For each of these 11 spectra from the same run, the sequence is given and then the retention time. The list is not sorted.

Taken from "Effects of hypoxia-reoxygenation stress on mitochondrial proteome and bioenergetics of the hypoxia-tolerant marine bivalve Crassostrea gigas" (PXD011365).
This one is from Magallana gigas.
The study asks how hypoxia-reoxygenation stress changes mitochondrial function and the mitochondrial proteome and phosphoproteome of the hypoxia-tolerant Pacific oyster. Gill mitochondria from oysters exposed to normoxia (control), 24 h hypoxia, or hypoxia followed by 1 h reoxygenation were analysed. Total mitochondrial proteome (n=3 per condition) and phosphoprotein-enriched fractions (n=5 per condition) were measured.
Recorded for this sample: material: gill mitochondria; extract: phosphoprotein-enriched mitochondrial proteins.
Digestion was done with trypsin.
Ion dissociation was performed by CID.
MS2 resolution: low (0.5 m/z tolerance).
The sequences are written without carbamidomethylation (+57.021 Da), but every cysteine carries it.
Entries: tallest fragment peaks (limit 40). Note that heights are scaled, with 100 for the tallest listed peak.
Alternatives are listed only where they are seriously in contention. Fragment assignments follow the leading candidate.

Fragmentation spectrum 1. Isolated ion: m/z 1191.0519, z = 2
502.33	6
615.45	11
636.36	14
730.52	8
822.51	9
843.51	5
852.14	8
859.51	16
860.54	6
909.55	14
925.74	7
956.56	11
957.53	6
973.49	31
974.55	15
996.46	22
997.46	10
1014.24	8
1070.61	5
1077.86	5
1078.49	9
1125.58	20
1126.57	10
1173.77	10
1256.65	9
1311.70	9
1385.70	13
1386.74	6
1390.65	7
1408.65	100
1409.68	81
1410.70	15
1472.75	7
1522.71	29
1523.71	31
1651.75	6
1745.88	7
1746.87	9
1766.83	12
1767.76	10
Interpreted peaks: 636.36 (y5) | 822.51 (y6) | 909.55 (y7) | 996.46 (y8) | 1125.58 (y9) | 1311.70 (y11) | 1408.65 (y12) | 1522.71 (y13) | 1651.75 (y14) | 1766.83 (y15) | 1014.24 (y17++) | 1077.86 (y18++) | 502.33 (b4) | 615.45 (b5) | 730.52 (b6) | 859.51 (b7) | 973.49 (b8) | 1070.61 (b9) | 1256.65 (b11) | 1385.70 (b12) | 1472.75 (b13) | 1745.88 (b15) | 1390.65 (y12-H2O) | 956.56 (b8-NH3) | 860.54 (b7 13C) | 957.53 (b8-NH3 13C) | 974.55 (b8 13C) | 997.46 (y8 13C) | 1126.57 (y9 13C) | 1386.74 (b12 13C) | 1409.68 (y12 13C) | 1523.71 (y13 13C) | 1746.87 (b15 13C) | 1767.76 (y15 13C)
Best candidate: IIQFLDENPGEESSWCESIK
Certainty: 0.99
Eluted at 124.8 min

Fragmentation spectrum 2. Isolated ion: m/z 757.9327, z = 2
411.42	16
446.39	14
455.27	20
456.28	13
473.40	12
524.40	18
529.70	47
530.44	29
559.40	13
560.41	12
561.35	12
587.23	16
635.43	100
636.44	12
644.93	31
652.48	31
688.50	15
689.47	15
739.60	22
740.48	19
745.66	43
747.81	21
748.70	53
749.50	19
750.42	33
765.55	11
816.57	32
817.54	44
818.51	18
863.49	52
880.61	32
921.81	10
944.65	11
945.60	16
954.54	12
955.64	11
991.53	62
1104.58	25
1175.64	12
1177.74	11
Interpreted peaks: 635.43 (y5) | 750.42 (y6) | 863.49 (y7) | 991.53 (y8) | 1104.58 (y9) | 1175.64 (y10) | 644.93 (y11++) | 411.42 (b4) | 524.40 (b5) | 652.48 (b6) | 765.55 (b7) | 880.61 (b8) | 1177.74 (b11) | 748.70 (precursor-H2O++) | 636.44 (y5 13C)
Best candidate: ILLALQLDPAEYR
Certainty: 0.99
Eluted at 126.7 min

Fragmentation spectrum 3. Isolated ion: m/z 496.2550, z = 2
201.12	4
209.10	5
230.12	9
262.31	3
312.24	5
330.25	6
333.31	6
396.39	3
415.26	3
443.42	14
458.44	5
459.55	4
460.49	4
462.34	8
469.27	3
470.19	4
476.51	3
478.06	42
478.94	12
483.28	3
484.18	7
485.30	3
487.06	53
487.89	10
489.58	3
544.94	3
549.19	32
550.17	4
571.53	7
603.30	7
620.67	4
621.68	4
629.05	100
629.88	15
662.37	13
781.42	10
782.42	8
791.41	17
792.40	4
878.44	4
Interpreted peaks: 262.31 (y2) | 333.31 (y3) | 462.34 (y4) | 549.19 (y5) | 662.37 (y6) | 791.41 (y7) | 396.39 (y7++) | 878.44 (y8) | 201.12 (b2) | 330.25 (b3) | 443.42 (b4) | 312.24 (b3-H2O) | 415.26 (a4) | 487.06 (precursor-H2O++) | 550.17 (y5 13C) | 792.40 (y7 13C)
Best candidate: LSELSEASR
Certainty: 0.99
Eluted at 32.8 min

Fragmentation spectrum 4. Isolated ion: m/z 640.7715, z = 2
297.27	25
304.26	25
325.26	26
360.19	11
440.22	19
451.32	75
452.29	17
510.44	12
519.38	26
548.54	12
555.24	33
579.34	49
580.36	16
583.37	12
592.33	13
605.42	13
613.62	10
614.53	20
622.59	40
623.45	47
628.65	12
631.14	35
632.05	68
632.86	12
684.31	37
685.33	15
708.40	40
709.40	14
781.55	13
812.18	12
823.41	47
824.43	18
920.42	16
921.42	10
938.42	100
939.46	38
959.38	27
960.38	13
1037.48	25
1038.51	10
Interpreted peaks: 304.26 (y2) | 451.32 (y3) | 579.34 (y4) | 708.40 (y5) | 823.41 (y6) | 938.42 (y7) | 1037.48 (y8) | 519.38 (y8++) | 920.42 (y7-H2O) | 510.44 (y8-H2O++) | 325.26 (b3-H2O) | 440.22 (b4-H2O) | 555.24 (b5-H2O) | 684.31 (b6-H2O) | 959.38 (b8-H2O) | 632.05 (precursor-H2O++) | 452.29 (y3 13C) | 580.36 (y4 13C) | 709.40 (y5 13C) | 824.43 (y6 13C) | 939.46 (y7 13C) | 1038.51 (y8 13C)
Best candidate: ENVDDEQFER
Certainty: 0.99
Eluted at 45.3 min

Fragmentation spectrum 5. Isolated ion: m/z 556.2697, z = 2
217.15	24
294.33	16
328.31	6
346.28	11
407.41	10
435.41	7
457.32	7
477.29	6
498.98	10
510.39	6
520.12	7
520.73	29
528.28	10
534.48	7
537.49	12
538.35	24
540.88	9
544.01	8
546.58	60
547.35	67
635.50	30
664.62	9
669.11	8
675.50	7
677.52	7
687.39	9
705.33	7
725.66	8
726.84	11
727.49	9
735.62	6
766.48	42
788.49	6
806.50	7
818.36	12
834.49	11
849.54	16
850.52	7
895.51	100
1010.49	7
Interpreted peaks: 294.33 (y2) | 407.41 (y3) | 635.50 (y5) | 766.48 (y6) | 895.51 (y7) | 1010.49 (y8) | 217.15 (b2) | 346.28 (b3) | 477.29 (b4) | 705.33 (b6) | 818.36 (b7) | 328.31 (b3-H2O) | 687.39 (b6-H2O) | 547.35 (precursor-H2O++)
Best candidate: TDEMDLIFK
Certainty: 0.99
Eluted at 110.7 min

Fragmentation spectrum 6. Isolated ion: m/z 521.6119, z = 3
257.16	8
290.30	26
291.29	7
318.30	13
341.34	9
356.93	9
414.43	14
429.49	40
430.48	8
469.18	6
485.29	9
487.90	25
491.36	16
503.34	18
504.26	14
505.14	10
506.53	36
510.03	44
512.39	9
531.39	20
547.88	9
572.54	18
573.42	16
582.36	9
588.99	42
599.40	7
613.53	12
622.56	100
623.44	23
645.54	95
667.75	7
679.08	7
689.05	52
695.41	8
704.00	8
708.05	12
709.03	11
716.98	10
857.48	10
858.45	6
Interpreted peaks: 599.40 (y6) | 356.93 (y7++) | 487.90 (y9++) | 531.39 (y10++) | 588.99 (y11++) | 645.54 (y12++) | 689.05 (y13++) | 582.36 (y6-NH3) | 695.41 (y7-NH3) | 414.43 (y8++ or y4)
Best candidate: WSLDSFDIGKPLGK
Certainty: 0.99
Eluted at 123.2 min

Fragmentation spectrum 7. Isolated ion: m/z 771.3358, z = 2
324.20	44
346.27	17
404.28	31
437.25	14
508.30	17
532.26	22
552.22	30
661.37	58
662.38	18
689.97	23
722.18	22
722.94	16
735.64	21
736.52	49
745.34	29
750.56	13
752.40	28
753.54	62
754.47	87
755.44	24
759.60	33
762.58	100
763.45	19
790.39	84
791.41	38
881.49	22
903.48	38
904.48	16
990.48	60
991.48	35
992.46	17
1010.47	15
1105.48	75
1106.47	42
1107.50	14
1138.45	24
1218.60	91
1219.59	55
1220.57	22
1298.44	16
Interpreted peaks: 404.28 (y3) | 532.26 (y4) | 661.37 (y5) | 790.39 (y6) | 903.48 (y7) | 990.48 (y8) | 1105.48 (y9) | 1218.60 (y10) | 689.97 (y11++) | 324.20 (b2) | 437.25 (b3) | 552.22 (b4) | 752.40 (b6) | 881.49 (b7) | 1010.47 (b8) | 1138.45 (b9) | 1298.44 (b10) | 762.58 (precursor-H2O++) | 662.38 (y5 13C) | 791.41 (y6 13C) | 904.48 (y7 13C) | 991.48 (y8 13C) | 1106.47 (y9 13C) | 1219.59 (y10 13C)
Best candidate: YCLDSLEEQCPK
Certainty: 0.99
Eluted at 76.0 min

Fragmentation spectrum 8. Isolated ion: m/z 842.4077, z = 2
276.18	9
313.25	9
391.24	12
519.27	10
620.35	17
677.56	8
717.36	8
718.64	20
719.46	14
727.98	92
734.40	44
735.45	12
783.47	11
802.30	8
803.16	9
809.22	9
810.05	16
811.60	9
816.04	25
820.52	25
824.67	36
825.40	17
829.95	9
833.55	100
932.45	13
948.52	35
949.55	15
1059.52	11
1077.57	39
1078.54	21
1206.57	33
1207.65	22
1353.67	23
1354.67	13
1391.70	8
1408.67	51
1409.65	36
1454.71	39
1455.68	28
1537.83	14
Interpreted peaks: 276.18 (y2) | 391.24 (y3) | 519.27 (y4) | 620.35 (y5) | 734.40 (y6) | 948.52 (y8) | 1077.57 (y9) | 1206.57 (y10) | 1353.67 (y11) | 677.56 (y11++) | 1454.71 (y12) | 727.98 (y12++) | 1408.67 (b12) | 1537.83 (b13) | 717.36 (y6-NH3) | 1059.52 (y9-H2O) | 313.25 (b3-H2O) | 932.45 (b8-H2O) | 1391.70 (b12-NH3) | 833.55 (precursor-H2O++) | 735.45 (y6 13C) | 949.55 (y8 13C) | 1078.54 (y9 13C) | 1207.65 (y10 13C) | 1354.67 (y11 13C) | 1409.65 (b12 13C) | 1455.68 (y12 13C)
Best candidate: TQTFEETINTKDEK
Certainty: 0.99
Eluted at 45.7 min

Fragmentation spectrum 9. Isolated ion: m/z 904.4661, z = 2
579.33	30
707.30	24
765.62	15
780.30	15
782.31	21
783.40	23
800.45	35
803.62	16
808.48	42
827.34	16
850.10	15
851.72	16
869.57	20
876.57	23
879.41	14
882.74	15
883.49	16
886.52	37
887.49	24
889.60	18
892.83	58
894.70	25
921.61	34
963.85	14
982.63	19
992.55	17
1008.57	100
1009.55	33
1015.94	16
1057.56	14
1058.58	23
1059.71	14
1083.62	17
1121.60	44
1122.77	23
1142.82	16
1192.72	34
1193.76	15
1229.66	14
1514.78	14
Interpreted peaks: 579.33 (y4) | 707.30 (y5) | 808.48 (y6) | 921.61 (y7) | 1008.57 (y8) | 1121.60 (y9) | 1192.72 (y10) | 800.45 (b8) | 887.49 (b9) | 1229.66 (b12) | 1514.78 (b14) | 783.40 (b8-NH3) | 1083.62 (b11-H2O) | 1009.55 (y8 13C) | 1122.77 (y9 13C) | 1193.76 (y10 13C)
Best candidate: SGNEDLALSLTQWVFK
Certainty: 0.99
Eluted at 155.5 min

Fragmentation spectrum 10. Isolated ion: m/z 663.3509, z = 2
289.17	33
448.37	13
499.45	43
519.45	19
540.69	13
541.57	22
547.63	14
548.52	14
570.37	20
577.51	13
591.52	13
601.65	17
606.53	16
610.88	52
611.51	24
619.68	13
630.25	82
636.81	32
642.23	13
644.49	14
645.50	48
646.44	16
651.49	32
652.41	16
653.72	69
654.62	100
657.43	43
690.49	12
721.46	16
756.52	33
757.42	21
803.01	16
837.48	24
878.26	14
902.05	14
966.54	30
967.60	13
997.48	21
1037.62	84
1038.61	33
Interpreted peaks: 448.37 (y4) | 577.51 (y5) | 690.49 (y6) | 837.48 (y7) | 966.54 (y8) | 591.52 (y10++) | 878.26 (b8) | 654.62 (precursor-H2O++) | 967.60 (y8 13C)
Best candidate: SGSKEFLETISK
Certainty: 0.99
Eluted at 59.6 min

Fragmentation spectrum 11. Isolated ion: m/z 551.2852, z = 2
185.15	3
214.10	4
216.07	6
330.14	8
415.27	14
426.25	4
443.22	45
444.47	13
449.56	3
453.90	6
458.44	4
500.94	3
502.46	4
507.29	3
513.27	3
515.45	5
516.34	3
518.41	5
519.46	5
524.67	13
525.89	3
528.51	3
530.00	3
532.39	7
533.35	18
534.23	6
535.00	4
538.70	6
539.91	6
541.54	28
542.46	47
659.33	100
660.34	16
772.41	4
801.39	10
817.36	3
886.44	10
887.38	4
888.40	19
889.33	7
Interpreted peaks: 659.33 (y6) | 772.41 (y7) | 886.44 (y8) | 216.07 (b2) | 330.14 (b3) | 443.22 (b4) | 426.25 (b4-NH3) | 415.27 (a4) | 542.46 (precursor-H2O++) | 660.34 (y6 13C) | 887.38 (y8 13C)
Best candidate: SQNIPSTQAR
Certainty: 0.99
Eluted at 18.9 min